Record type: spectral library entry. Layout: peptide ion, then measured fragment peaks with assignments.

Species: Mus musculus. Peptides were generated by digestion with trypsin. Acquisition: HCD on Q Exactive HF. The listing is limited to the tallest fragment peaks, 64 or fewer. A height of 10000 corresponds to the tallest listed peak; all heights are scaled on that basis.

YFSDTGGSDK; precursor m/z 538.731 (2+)
1. m/z:120.081 height:3423 annotation:imm(F)
2. m/z:129.102 height:4753 annotation:y(1)-H2O
3. m/z:136.075 height:8340 annotation:imm(Y)
4. m/z:142.122 height:3022
5. m/z:147.112 height:1129 annotation:y(1)
6. m/z:149.045 height:1414
7. m/z:152.107 height:590
8. m/z:167.055 height:634
9. m/z:169.133 height:784
10. m/z:175.119 height:1974
11. m/z:182.081 height:610
12. m/z:187.144 height:9800
13. m/z:197.128 height:3484
14. m/z:201.122 height:999
15. m/z:214.886 height:2690
16. m/z:214.917 height:834
17. m/z:214.987 height:1010
18. m/z:215.006 height:1200
19. m/z:215.025 height:643
20. m/z:215.139 height:6143
21. m/z:223.062 height:580
22. m/z:226.118 height:1991
23. m/z:227.101 height:904
24. m/z:228.170 height:818
25. m/z:229.117 height:992
26. m/z:244.129 height:2542 annotation:y(2)-H2O
27. m/z:246.126 height:669
28. m/z:262.140 height:792 annotation:y(2)
29. m/z:281.050 height:717
30. m/z:283.048 height:704
31. m/z:283.143 height:4526 annotation:a(2)
32. m/z:289.160 height:673
33. m/z:295.164 height:967
34. m/z:299.061 height:4126
35. m/z:301.059 height:5034
36. m/z:301.660 height:1094
37. m/z:310.211 height:717
38. m/z:311.137 height:828 annotation:b(2)
39. m/z:339.200 height:625
40. m/z:346.972 height:682
41. m/z:357.211 height:3271
42. m/z:361.025 height:814
43. m/z:375.221 height:628
44. m/z:397.298 height:1368
45. m/z:417.034 height:2585
46. m/z:417.219 height:2593
47. m/z:425.293 height:3030
48. m/z:463.211 height:875 annotation:y(5)
49. m/z:510.382 height:3906
50. m/z:532.246 height:934
51. m/z:533.248 height:956
52. m/z:564.263 height:1880 annotation:y(6)
53. m/z:646.288 height:2090
54. m/z:647.293 height:3469
55. m/z:730.318 height:751
56. m/z:747.337 height:4377
57. m/z:748.340 height:10000
58. m/z:766.319 height:4292 annotation:y(8)
59. m/z:844.399 height:630
60. m/z:860.425 height:2013
61. m/z:861.425 height:7119
62. m/z:913.393 height:812 annotation:y(9)
63. m/z:961.460 height:614
64. m/z:962.468 height:4172
Certainty: firm, 99%

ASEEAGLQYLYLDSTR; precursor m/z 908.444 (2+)
1. m/z:120.080 height:663
2. m/z:129.102 height:2213
3. m/z:131.081 height:1050 annotation:a(2)
4. m/z:136.075 height:2068 annotation:imm(Y)
5. m/z:141.065 height:1605 annotation:b(2)-H2O
6. m/z:147.112 height:657
7. m/z:159.077 height:1663 annotation:b(2)
8. m/z:175.118 height:2065 annotation:y(1)
9. m/z:198.124 height:798
10. m/z:199.071 height:1575 annotation:internal SE-H2O
11. m/z:201.086 height:845 annotation:internal EA
12. m/z:212.102 height:664
13. m/z:214.737 height:1115
14. m/z:214.763 height:3911
15. m/z:217.081 height:2180 annotation:internal SE
16. m/z:227.173 height:736
17. m/z:241.082 height:1249 annotation:internal EE-H2O
18. m/z:242.149 height:1254 annotation:internal LQ
19. m/z:243.146 height:1292
20. m/z:259.092 height:2285 annotation:internal EE
21. m/z:270.108 height:4375 annotation:b(3)-H2O
22. m/z:288.118 height:1569 annotation:b(3)
23. m/z:299.170 height:778 annotation:internal GLQ
24. m/z:301.646 height:1207
25. m/z:312.119 height:1248 annotation:internal EEA-H2O
26. m/z:328.111 height:708 annotation:internal SEE-H2O
27. m/z:330.129 height:1896 annotation:internal EEA
28. m/z:342.203 height:829
29. m/z:346.125 height:2234 annotation:internal SEE
30. m/z:353.181 height:867
31. m/z:363.198 height:5918 annotation:y(3)
32. m/z:369.138 height:684
33. m/z:370.209 height:669 annotation:internal AGLQ
34. m/z:399.149 height:2311 annotation:b(4)-H2O
35. m/z:417.159 height:2649 annotation:b(4)
36. m/z:456.171 height:1421
37. m/z:470.186 height:1104 annotation:b(5)-H2O
38. m/z:478.223 height:3875 annotation:y(4)
39. m/z:511.248 height:756
40. m/z:527.211 height:1354 annotation:b(6)-H2O
41. m/z:545.219 height:1378 annotation:b(6)
42. m/z:556.260 height:772
43. m/z:569.253 height:905
44. m/z:587.262 height:932
45. m/z:591.308 height:4509 annotation:y(5)
46. m/z:640.289 height:1163 annotation:b(7)-H2O
47. m/z:658.303 height:1105 annotation:b(7)
48. m/z:672.802 height:1058
49. m/z:754.371 height:7339 annotation:y(6)
50. m/z:787.372 height:1901
51. m/z:816.405 height:746
52. m/z:867.453 height:5454 annotation:y(7)
53. m/z:1030.519 height:10000 annotation:y(8)
54. m/z:1048.454 height:1692
55. m/z:1140.559 height:834 annotation:y(9)-H2O
56. m/z:1141.548 height:2257 annotation:y(9)-NH3
57. m/z:1158.579 height:9058 annotation:y(9)
58. m/z:1161.538 height:1010
59. m/z:1261.579 height:737
60. m/z:1271.663 height:2717 annotation:y(10)
61. m/z:1311.646 height:831 annotation:y(11)-NH3
62. m/z:1328.679 height:9062 annotation:y(11)
63. m/z:1399.719 height:4585 annotation:y(12)
64. m/z:1528.743 height:1133
Certainty: firm, 99%

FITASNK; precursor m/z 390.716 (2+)
1. m/z:120.081 height:10000 annotation:imm(F)
2. m/z:129.066 height:298
3. m/z:129.102 height:5195 annotation:y(1)-H2O
4. m/z:130.086 height:1407 annotation:y(1)-NH3
5. m/z:133.043 height:353
6. m/z:136.075 height:1151
7. m/z:143.117 height:377
8. m/z:145.097 height:462 annotation:internal TA-CO
9. m/z:147.112 height:2249 annotation:y(1)
10. m/z:149.023 height:5361
11. m/z:155.081 height:778 annotation:internal TA-H2O
12. m/z:155.118 height:623
13. m/z:156.076 height:358
14. m/z:158.091 height:546
15. m/z:167.033 height:866
16. m/z:173.092 height:1261 annotation:internal TA
17. m/z:175.119 height:3391
18. m/z:185.091 height:361
19. m/z:186.123 height:414
20. m/z:191.118 height:300
21. m/z:197.128 height:329 annotation:internal IT-H2O
22. m/z:200.102 height:400
23. m/z:201.098 height:470
24. m/z:202.081 height:402 annotation:internal SN
25. m/z:203.120 height:512
26. m/z:204.133 height:405
27. m/z:213.085 height:312
28. m/z:214.849 height:1537
29. m/z:215.138 height:379 annotation:internal IT
30. m/z:219.112 height:325
31. m/z:226.118 height:831
32. m/z:230.111 height:580
33. m/z:233.164 height:7119 annotation:a(2)
34. m/z:244.130 height:681 annotation:y(2)-NH3
35. m/z:248.160 height:299
36. m/z:261.156 height:1908 annotation:b(2)
37. m/z:288.203 height:520
38. m/z:289.161 height:375
39. m/z:301.679 height:329
40. m/z:304.160 height:311
41. m/z:313.149 height:657
42. m/z:331.160 height:353 annotation:y(3)-NH3
43. m/z:348.187 height:1935 annotation:y(3)
44. m/z:355.069 height:1790
45. m/z:356.156 height:302
46. m/z:361.182 height:1117
47. m/z:361.673 height:309
48. m/z:375.197 height:477
49. m/z:381.192 height:420
50. m/z:382.189 height:344
51. m/z:401.284 height:549
52. m/z:419.224 height:956 annotation:y(4)
53. m/z:474.244 height:1238
54. m/z:502.260 height:408 annotation:b(5)-H2O
55. m/z:505.250 height:444
56. m/z:516.310 height:358
57. m/z:520.271 height:5435 annotation:b(5)
58. m/z:522.266 height:987
59. m/z:530.255 height:297
60. m/z:549.241 height:523
61. m/z:602.340 height:351
62. m/z:633.356 height:601 annotation:y(6)
63. m/z:642.257 height:490
64. m/z:668.314 height:489
Certainty: firm, 99%